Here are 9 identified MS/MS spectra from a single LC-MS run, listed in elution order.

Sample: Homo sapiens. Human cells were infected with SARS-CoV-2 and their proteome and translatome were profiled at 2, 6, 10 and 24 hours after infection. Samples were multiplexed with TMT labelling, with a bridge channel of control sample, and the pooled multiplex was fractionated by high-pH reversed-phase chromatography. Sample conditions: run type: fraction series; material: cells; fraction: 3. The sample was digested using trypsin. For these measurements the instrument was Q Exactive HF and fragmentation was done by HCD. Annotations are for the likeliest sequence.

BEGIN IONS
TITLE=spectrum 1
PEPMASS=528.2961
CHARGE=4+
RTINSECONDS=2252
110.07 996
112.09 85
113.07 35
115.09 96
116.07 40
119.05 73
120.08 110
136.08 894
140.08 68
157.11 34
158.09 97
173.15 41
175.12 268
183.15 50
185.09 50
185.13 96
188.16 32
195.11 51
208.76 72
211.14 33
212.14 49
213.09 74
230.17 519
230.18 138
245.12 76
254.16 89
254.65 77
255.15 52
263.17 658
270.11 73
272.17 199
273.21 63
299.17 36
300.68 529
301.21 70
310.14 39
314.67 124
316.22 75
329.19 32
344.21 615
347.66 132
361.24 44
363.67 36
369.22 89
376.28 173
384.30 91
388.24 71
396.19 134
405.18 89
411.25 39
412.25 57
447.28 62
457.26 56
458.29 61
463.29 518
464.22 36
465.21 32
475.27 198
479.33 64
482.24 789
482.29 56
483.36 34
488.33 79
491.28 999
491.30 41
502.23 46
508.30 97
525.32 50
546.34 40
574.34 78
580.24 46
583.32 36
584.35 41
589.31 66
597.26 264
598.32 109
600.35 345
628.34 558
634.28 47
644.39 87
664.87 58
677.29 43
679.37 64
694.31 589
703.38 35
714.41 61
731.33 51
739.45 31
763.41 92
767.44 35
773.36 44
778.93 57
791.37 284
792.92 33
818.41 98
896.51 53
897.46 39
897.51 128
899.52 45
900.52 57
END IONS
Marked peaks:
* 263.17 = y4^2
* 230.17 = intact tag
* 175.12 = y1
* 272.17 = y2
* 475.27 = b3
* 818.41 = b6
* 508.30 = y4-17
* 158.09 = y1-17
* 254.16 = y2-18
* 112.09 = R-17 immonium
* 574.34 = b4
* 254.65 = y4-17^2
* 388.24 = b2
* 301.21 = b1
* 273.21 = a1
* 447.28 = a3
* 457.26 = b3-18
* 482.29 = y8^2
* 255.15 = y2-17
* 525.32 = y4
* 546.34 = a4
* 411.25 = y3-17
* 703.38 = b5
* 157.11 = y1-18
* 792.92 = b13^2
Peptide: (+229.16)-ASSVEDTARPLVEPRPR picked at isotope +1
Probability: 99%
PTMs: a TMT 6/10/11-plex tag on the N-terminus; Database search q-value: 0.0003; Neutral mass: 2109.155 Da (M+1 peak)

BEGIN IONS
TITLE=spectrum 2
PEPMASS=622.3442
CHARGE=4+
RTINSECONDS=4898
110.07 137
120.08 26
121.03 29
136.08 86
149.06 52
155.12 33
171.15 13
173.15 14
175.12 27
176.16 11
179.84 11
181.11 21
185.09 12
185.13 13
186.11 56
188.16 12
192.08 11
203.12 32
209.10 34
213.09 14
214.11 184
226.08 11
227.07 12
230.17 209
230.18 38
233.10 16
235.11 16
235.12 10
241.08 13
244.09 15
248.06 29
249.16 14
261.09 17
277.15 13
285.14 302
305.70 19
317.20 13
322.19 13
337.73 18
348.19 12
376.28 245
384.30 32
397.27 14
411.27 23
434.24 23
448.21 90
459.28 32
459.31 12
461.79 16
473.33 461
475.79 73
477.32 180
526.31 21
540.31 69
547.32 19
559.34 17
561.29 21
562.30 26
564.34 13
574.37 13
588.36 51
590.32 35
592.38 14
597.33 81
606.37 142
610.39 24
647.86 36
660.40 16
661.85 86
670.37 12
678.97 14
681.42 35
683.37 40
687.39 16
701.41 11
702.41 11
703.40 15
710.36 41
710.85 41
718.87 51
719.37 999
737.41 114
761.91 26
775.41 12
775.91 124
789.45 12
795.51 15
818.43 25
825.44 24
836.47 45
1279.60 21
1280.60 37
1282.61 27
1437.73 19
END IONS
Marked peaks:
* 719.37 = b8^2
* 376.28 = y1
* 230.17 = intact tag
* 477.32 = y2
* 606.37 = y3
* 775.91 = b9^2
* 737.41 = y4
* 661.85 = b7^2
* 597.33 = b6^2
* 475.79 = b4^2
* 540.31 = b5^2
* 588.36 = y3-18
* 836.47 = y5
* 710.36 = b8-18^2
* 710.85 = b8-17^2
* 120.08 = F immonium
* 825.44 = b10^2
* 411.27 = b3^2
* 1437.73 = b8
* 337.73 = b2^2
* 261.09 = ME internal
* 233.10 = ME-28 internal
* 244.09 = EN internal
* 317.20 = b1
* 459.31 = y2-18
* 226.08 = EN-18 internal
Peptide: (+229.16)-SK(+229.16)FEENEDIVVMETK(+229.16) picked at isotope +1
Probability: 99%
PTMs: a TMT 6/10/11-plex tag on the N-terminus, a TMT 6/10/11-plex tag on K2 and a TMT 6/10/11-plex tag on K15; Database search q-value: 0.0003; Neutral mass: 2485.348 Da (M+1 peak)

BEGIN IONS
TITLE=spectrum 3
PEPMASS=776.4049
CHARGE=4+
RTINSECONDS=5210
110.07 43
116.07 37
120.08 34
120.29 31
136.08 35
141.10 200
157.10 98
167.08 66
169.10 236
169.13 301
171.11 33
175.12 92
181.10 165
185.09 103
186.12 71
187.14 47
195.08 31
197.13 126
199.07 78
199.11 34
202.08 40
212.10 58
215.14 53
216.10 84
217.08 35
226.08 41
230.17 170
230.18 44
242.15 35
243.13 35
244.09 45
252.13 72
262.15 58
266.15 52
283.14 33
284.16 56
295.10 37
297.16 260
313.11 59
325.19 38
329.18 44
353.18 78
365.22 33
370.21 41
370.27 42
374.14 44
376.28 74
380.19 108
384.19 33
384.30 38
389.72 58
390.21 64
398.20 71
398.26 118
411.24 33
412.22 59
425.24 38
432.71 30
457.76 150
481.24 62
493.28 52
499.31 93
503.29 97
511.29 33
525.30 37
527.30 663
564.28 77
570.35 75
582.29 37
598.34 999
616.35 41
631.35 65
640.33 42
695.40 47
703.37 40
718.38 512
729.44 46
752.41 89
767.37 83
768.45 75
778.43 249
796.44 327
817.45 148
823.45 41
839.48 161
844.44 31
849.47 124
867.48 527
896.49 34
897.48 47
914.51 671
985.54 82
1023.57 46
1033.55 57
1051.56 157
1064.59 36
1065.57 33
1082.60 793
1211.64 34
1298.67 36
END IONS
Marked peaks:
* 598.34 = b4
* 1082.60 = y10
* 914.51 = y8
* 527.30 = b3
* 867.48 = b7
* 718.38 = y6
* 796.44 = b6
* 169.13 = PV-28 internal
* 297.16 = PAQ internal
* 778.43 = b6-18
* 169.10 = AP internal
* 141.10 = AP-28 internal
* 230.17 = intact tag
* 181.10 = PT-18 internal
* 839.48 = a7
* 1051.56 = b9
* 457.76 = y8^2
* 817.45 = y7
* 197.13 = PV internal
* 849.47 = b7-18
* 398.26 = b2
* 185.09 = PS internal
* 157.10 = PS-28 internal
* 503.29 = y4
* 499.31 = a3
* 175.12 = y1
* 216.10 = SQ internal
* 985.54 = y9
* 199.07 = SE-18 internal
* 353.18 = APSP internal
* 570.35 = a4
* 768.45 = a6
* 398.20 = PAQT internal
* 167.08 = PS-18 internal
* 631.35 = y5
* 390.21 = y3
* 481.24 = PSPAQ internal
* 412.22 = PVSQ internal
* 262.15 = y2
* 1033.55 = b9-18
* 284.16 = PVS internal
* 215.14 = TL internal
* 266.15 = PAP internal
* 493.28 = y9^2
* 187.14 = TL-28 internal
* 695.40 = b5
* 897.48 = y8-17
* 1023.57 = a9
* 244.09 = EN internal
* 329.18 = SQL internal
* 370.27 = a2
* 640.33 = PAQTLE internal
* 226.08 = EN-18 internal
* 370.21 = QLQ internal
* 202.08 = NS internal
* 582.29 = PSPAQT internal
* 525.30 = PVSQL internal
* 1298.67 = y12
* 1064.59 = y10-18
* 242.15 = QL internal
* 217.08 = SE internal
* 243.13 = LE internal
* 1211.64 = y11
* 896.49 = y8-18
* 199.11 = PT internal
* 365.22 = PAPV internal
* 171.11 = PT-28 internal
* 511.29 = PAQTL internal
* 1065.57 = y10-17
* 384.19 = SPAQ internal
Peptide: (+229.16)-PAEAPTAPSPAQTLENSEPAPVSQLQSR
Probability: 99%
PTMs: a TMT 6/10/11-plex tag on the N-terminus; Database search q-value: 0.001; Neutral mass: 3101.590 Da

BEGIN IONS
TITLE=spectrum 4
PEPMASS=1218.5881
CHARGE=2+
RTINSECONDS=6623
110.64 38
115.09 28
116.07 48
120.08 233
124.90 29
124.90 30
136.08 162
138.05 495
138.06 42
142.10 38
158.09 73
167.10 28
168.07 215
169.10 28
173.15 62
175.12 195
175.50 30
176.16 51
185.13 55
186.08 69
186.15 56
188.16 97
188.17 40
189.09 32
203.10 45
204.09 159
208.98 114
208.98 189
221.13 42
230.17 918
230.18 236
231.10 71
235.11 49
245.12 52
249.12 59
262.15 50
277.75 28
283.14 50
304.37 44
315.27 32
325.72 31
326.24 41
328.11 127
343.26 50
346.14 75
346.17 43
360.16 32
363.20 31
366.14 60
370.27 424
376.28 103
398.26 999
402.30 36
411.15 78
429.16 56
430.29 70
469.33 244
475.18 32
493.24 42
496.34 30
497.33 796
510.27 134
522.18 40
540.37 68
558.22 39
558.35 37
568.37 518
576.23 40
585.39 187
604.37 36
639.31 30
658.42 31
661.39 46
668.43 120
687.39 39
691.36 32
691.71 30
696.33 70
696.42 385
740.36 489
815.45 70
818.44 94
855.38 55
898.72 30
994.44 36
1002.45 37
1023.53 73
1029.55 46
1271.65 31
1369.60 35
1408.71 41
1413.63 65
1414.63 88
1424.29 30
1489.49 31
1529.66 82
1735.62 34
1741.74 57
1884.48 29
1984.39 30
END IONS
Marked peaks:
* 398.26 = b2
* 230.17 = intact tag
* 497.33 = b3
* 568.37 = b4
* 740.36 = y6
* 370.27 = a2
* 696.42 = b5
* 469.33 = a3
* 120.08 = F immonium
* 175.12 = y1
* 136.08 = Y immonium
* 510.27 = y4
* 328.11 = PDD internal
* 668.43 = a5
* 1414.63 = y11 M+1
* 1023.53 = b8
* 158.09 = y1-17
* 231.10 = TE internal
* 540.37 = a4
* 1413.63 = y11
* 249.12 = TF internal
* 429.16 = PDDT internal
* 855.38 = y7
* 245.12 = y2-17
* 262.15 = y2
* 203.10 = TE-28 internal
* 346.17 = y3-17
* 221.13 = TF-28 internal
* 493.24 = y4-17
* 576.23 = PDDTF internal
* 1002.45 = y8
* 189.09 = TS internal
* 1271.65 = b10
* 363.20 = y3
* 639.31 = y5
Peptide: (+229.16)-PAVAQPDDTFYFDTEFTSR
Probability: 99%
PTMs: a TMT 6/10/11-plex tag on the N-terminus; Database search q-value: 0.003; Neutral mass: 2435.162 Da

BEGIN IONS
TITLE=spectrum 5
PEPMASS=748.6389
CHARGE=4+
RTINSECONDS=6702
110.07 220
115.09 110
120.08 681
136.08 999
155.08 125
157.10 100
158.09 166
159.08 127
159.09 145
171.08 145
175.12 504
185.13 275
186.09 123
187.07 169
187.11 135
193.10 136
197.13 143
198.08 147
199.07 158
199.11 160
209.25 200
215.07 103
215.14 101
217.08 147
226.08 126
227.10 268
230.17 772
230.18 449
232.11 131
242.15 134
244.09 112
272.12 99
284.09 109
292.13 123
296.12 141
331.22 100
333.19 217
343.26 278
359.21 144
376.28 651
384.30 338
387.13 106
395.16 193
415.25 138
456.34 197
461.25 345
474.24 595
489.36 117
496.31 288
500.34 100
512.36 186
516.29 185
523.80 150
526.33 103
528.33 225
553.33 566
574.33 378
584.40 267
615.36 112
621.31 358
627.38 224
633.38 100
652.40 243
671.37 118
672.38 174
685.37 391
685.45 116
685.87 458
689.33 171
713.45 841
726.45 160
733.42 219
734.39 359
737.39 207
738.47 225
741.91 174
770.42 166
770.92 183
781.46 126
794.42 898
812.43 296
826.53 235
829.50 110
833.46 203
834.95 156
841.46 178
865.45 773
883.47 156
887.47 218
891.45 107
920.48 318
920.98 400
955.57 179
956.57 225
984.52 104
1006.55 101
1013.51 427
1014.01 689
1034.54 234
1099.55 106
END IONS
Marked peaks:
* 136.08 = Y immonium
* 794.42 = y7
* 865.45 = y8
* 230.17 = intact tag
* 1014.01 = b17^2 M+1
* 120.08 = F immonium
* 474.24 = b2
* 175.12 = y1
* 685.87 = b10^2 M+1
* 1013.51 = b17^2
* 920.98 = b15^2 M+1
* 685.37 = b10^2
* 574.33 = y5
* 734.39 = b4
* 621.31 = b3
* 461.25 = y4
* 920.48 = b15^2
* 333.19 = y3
* 737.39 = y6
* 833.46 = b5
* 770.92 = b12^2 M+1
* 741.91 = b11^2
* 158.09 = y1-17
* 770.42 = b12^2
* 523.80 = b7^2
* 359.21 = b1
* 292.13 = AGY internal
* 244.09 = GDA internal
* 331.22 = a1
Peptide: (+229.16)-EDFLVGRPPELGQGDADVAGYLQSAR picked at isotope +2
Probability: 99%
PTMs: a TMT 6/10/11-plex tag on the N-terminus; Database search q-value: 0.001; Neutral mass: 2990.526 Da (M+2 peak)

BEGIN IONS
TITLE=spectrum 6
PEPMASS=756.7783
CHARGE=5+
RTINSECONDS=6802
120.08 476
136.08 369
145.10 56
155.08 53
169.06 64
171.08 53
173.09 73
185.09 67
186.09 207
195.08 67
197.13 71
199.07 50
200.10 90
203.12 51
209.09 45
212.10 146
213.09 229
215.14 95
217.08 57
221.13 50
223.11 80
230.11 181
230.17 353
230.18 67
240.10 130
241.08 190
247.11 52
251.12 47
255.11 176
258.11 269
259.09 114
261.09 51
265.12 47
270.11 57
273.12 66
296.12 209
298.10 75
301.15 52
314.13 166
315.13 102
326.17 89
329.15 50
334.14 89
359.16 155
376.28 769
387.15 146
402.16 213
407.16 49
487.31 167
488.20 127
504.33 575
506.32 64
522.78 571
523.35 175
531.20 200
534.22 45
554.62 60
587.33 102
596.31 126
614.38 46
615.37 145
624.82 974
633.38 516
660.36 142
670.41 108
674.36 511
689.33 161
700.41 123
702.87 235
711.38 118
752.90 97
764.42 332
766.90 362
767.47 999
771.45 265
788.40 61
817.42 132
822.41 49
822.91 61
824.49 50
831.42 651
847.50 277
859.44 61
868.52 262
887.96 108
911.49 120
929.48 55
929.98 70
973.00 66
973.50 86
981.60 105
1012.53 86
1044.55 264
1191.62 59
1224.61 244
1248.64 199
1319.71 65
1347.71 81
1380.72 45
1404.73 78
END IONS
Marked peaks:
* 624.82 = b9^2
* 376.28 = y1
* 831.42 = b13^2
* 504.33 = y2
* 522.78 = b7^2
* 633.38 = y3
* 674.36 = b10^2
* 120.08 = F immonium
* 136.08 = Y immonium
* 766.90 = b12^2
* 230.17 = intact tag
* 764.42 = y4
* 258.11 = QE internal
* 1044.55 = b7
* 1224.61 = y8
* 702.87 = b11^2
* 213.09 = PD internal
* 296.12 = PDT-18 internal
* 186.09 = GQ internal
* 1248.64 = b9
* 230.11 = QE-28 internal
* 487.31 = y2-17
* 314.13 = PDT internal
* 615.37 = y3-18
* 240.10 = QE-18 internal
* 596.31 = b8^2
* 911.49 = y5
* 887.96 = b14^2
* 315.13 = GQE internal
* 215.14 = IT internal
* 200.10 = AQ internal
* 1012.53 = y6
* 973.50 = b16-17^2
* 1347.71 = b10
* 1404.73 = b11
* 173.09 = TA internal
* 197.13 = IT-18 internal
* 929.98 = b15-18^2 M+1
* 185.09 = PD-28 internal
* 973.00 = b16-18^2
* 1319.71 = a10
* 822.91 = b13-17^2
* 1191.62 = b8
* 217.08 = SE internal
* 145.10 = TA-28 internal
* 929.48 = b15-18^2
* 155.08 = TA-18 internal
* 247.11 = YT-18 internal
* 301.15 = TAQ internal
* 261.09 = ME internal
* 199.07 = SE-18 internal
* 329.15 = AQE internal
* 822.41 = b13-18^2
* 265.12 = YT internal
* 614.38 = b3
Peptide: (+229.16)-RVEVSEDFGVGQEITSYTAQEPDTFMEQK(+229.16) picked at isotope +1
Probability: 99%
PTMs: a TMT 6/10/11-plex tag on the N-terminus and a TMT 6/10/11-plex tag on K29; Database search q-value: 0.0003; Neutral mass: 3778.855 Da (M+1 peak)

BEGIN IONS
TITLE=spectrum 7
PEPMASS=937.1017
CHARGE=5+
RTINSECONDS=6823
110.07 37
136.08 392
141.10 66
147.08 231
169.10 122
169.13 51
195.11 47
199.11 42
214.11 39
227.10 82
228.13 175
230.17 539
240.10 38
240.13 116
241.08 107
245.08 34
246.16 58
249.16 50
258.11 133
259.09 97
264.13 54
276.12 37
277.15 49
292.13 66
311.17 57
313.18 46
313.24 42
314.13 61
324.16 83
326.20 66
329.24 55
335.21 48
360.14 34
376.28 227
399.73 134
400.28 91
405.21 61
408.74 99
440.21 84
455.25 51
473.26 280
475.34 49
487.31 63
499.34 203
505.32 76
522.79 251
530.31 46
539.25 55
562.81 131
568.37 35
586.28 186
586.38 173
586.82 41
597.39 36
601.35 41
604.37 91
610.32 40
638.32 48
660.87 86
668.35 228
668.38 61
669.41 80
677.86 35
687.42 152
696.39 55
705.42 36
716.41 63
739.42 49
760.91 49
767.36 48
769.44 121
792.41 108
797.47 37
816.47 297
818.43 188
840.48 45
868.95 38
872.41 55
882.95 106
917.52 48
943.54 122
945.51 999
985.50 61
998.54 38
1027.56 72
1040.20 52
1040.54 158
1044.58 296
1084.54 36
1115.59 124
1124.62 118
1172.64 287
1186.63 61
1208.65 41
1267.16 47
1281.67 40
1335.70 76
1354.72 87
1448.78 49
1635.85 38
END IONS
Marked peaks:
* 945.51 = b7
* 230.17 = intact tag
* 136.08 = Y immonium
* 816.47 = b6
* 1044.58 = b8
* 1172.64 = b9
* 147.08 = y1
* 499.34 = b3
* 586.28 = y6
* 228.13 = VQ internal
* 586.38 = b4
* 1040.54 = y26^3 M+1
* 687.42 = b5
* 258.11 = y2-18
* 1115.59 = y9
* 169.10 = PA internal
* 943.54 = y7
* 769.44 = PAAGDK(+229.16) internal
* 240.13 = PAA internal
* 259.09 = y2-17
* 400.28 = b2
* 1354.72 = y12
* 440.21 = PAAAE internal
* 324.16 = PPE internal
* 227.10 = PE internal
* 669.41 = b5-18
* 1335.70 = b10
* 141.10 = PA-28 internal
* 292.13 = QY internal
* 487.31 = EK(+229.16) internal
* 405.21 = QYL internal
* 1186.63 = y10
* 314.13 = PES internal
* 311.17 = PAAA internal
* 539.25 = PPESQ internal
* 329.24 = b1
* 264.13 = QY-28 internal
* 1040.20 = y26^3
* 249.16 = YL-28 internal
* 1448.78 = b11
* 277.15 = YL internal
* 917.52 = a7
* 638.32 = PPESQV internal
* 195.11 = PP internal
* 530.31 = GDK(+229.16) internal
* 199.11 = PE-28 internal
* 601.35 = AGDK(+229.16) internal
* 1281.67 = y21-18^2
* 276.12 = y2
* 597.39 = K(+229.16)PAA internal
* 677.86 = y12^2
* 568.37 = b4-18
* 360.14 = TEE internal
* 245.08 = ED internal
Peptide: (+229.16)-VAVSTEEVQYLIPPESQVEK(+229.16)PVAEDEPAAGDK(+229.16)PAAAEQ picked at isotope +2
Probability: 98%
PTMs: a TMT 6/10/11-plex tag on the N-terminus, a TMT 6/10/11-plex tag on K20 and a TMT 6/10/11-plex tag on K32; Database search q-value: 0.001; Neutral mass: 4680.472 Da (M+2 peak)

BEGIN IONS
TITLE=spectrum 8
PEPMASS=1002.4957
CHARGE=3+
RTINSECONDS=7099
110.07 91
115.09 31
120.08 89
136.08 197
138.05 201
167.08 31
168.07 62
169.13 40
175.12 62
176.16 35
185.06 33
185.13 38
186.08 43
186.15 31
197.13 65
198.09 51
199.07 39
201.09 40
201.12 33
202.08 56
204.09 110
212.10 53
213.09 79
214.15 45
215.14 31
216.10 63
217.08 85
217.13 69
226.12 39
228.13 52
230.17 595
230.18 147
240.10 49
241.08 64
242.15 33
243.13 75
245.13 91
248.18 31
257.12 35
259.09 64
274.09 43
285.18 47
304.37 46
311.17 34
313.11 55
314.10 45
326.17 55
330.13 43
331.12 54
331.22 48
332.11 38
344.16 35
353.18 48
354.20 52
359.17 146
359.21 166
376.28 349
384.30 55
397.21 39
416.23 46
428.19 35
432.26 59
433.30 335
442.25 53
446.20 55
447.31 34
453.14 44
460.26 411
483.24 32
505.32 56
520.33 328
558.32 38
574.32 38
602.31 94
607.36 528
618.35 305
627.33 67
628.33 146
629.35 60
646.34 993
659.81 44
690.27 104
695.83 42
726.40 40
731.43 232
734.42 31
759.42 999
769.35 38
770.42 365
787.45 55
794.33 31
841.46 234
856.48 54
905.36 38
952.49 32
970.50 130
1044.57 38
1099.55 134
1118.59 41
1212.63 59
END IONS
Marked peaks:
* 759.42 = b4
* 646.34 = b3
* 230.17 = intact tag
* 607.36 = y4
* 460.26 = b2
* 770.42 = y5
* 376.28 = y1
* 433.30 = y2
* 520.33 = y3
* 618.35 = a3
* 841.46 = y6
* 731.43 = a4
* 136.08 = Y immonium
* 359.21 = b1
* 359.17 = PFN internal
* 628.33 = b3-18
* 1099.55 = y8
* 970.50 = y7
* 690.27 = PFNSED internal
* 245.13 = PF internal
* 120.08 = F immonium
* 217.08 = SE internal
* 243.13 = LE internal
* 217.13 = PF-28 internal
* 241.08 = EE-18 internal
* 259.09 = EE internal
* 216.10 = SQ internal
* 432.26 = a2
* 1212.63 = y9
* 202.08 = NS internal
* 313.11 = NSE-18 internal
* 446.20 = PFNS internal
* 331.12 = NSE internal
* 856.48 = b5
* 442.25 = b2-18
* 198.09 = SQ-18 internal
* 331.22 = a1
* 314.10 = SED-18 internal
* 214.15 = QL-28 internal
* 330.13 = EEA internal
* 201.09 = EA internal
* 199.07 = SE-18 internal
* 332.11 = SED internal
* 257.12 = QQ internal
* 344.16 = SQQ internal
* 242.15 = QL internal
* 952.49 = y7-18
* 215.14 = LE-28 internal
Peptide: (+229.16)-ETWIPFNSEDSQQLEEAYSSGK(+229.16) picked at isotope +2
Probability: 98%
PTMs: a TMT 6/10/11-plex tag on the N-terminus and a TMT 6/10/11-plex tag on K22; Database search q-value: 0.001; Neutral mass: 3004.465 Da (M+2 peak)

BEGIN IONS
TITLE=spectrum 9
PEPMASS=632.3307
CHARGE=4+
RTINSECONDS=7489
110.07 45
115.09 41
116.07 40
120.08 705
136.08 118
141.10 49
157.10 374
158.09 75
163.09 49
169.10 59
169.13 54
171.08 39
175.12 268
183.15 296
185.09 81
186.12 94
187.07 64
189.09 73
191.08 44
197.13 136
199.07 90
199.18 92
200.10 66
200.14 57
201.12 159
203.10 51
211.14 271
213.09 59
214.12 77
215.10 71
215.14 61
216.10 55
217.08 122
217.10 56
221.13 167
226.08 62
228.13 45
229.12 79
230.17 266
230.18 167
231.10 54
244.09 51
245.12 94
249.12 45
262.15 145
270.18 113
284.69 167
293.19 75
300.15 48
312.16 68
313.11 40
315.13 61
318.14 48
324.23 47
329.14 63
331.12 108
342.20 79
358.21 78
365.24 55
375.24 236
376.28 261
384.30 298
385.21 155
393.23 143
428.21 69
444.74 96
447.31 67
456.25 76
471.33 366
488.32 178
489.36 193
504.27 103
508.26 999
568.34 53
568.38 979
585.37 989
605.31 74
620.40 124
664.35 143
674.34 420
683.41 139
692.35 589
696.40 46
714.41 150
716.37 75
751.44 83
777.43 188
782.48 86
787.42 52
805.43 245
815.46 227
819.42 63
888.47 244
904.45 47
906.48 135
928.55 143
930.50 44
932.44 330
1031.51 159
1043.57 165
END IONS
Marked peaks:
* 508.26 = b2
* 585.37 = y5
* 120.08 = F immonium
* 692.35 = b4
* 674.34 = b4-18
* 157.10 = PS-28 internal
* 183.15 = PI-28 internal
* 211.14 = PI internal
* 175.12 = y1
* 230.17 = intact tag
* 805.43 = b5
* 888.47 = b6-18
* 375.24 = y3
* 815.46 = y7
* 777.43 = a5
* 488.32 = y4
* 221.13 = TF-28 internal
* 1043.57 = y9
* 201.12 = SL internal
* 714.41 = y6
* 262.15 = y2
* 393.23 = b1
* 664.35 = a4
* 928.55 = y8
* 197.13 = LT-18 internal
* 906.48 = b6
* 217.08 = SE internal
* 136.08 = Y immonium
* 331.12 = SEN internal
* 245.12 = y2-17
* 186.12 = NV-28 internal
* 199.07 = SE-18 internal
* 185.09 = PS internal
* 229.12 = DL internal
* 358.21 = y3-17
* 214.12 = NV internal
* 158.09 = y1-17
* 293.19 = y5^2
* 605.31 = b3
* 189.09 = SE-28 internal
* 215.10 = VD internal
* 329.14 = NVD internal
* 226.08 = EN-18 internal
* 215.14 = LT internal
* 213.09 = DP internal
* 365.24 = a1
* 216.10 = EN-28 internal
* 231.10 = TE internal
* 568.34 = y5-17
* 787.42 = b5-18
* 203.10 = TE-28 internal
* 244.09 = EN internal
* 324.23 = PII internal
* 696.40 = y6-18
* 249.12 = TF internal
* 313.11 = SEN-18 internal
Peptide: (+229.16)-YDPSLTFSENVDLTEPIISR picked at isotope +1
Probability: 99%
PTMs: a TMT 6/10/11-plex tag on the N-terminus; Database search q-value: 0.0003; Neutral mass: 2525.294 Da (M+1 peak)